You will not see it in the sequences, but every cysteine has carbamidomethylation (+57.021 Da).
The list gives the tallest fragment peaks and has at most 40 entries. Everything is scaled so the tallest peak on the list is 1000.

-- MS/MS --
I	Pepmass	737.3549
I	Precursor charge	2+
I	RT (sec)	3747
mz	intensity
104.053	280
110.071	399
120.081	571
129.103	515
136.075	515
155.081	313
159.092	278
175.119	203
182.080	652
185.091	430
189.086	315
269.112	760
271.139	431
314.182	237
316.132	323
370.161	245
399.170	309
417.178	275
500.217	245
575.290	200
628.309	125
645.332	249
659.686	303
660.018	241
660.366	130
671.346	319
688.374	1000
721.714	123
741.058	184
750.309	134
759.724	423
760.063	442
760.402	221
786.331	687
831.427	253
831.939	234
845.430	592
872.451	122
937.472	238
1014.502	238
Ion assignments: 182.08: y1, 269.11: y2, 370.16: y3, 786.33: y7, 314.18: b2, 575.29: b4, 688.37: b5, 872.45: b7, 671.35: b5-NH3, 185.09: PS internal, 189.09: TS internal, 316.13: PSM internal, 417.18: PSMT internal, 104.05: imm(M), 120.08: imm(F), 136.08: imm(Y)
Candidates, best first:
1. AK(+114.04)FNIPSMTTSY (0.99)
Modified residues: a diglycine remnant of ubiquitin on K2 | Elemental formula: C65H100N16O21S | Error: -1.2 ppm | Share of listed intensity explained: 50%

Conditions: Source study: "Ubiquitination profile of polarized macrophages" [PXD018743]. In terms of species, the sample is from Mus musculus. Conditions of this sample: material: macrophages; treatment: interleukin-4; extract: K-ε-GG ubiquitin remnant peptide enrichment. Proteins were digested with trypsin. Note that the data were acquired on Q Exactive with HCD fragmentation.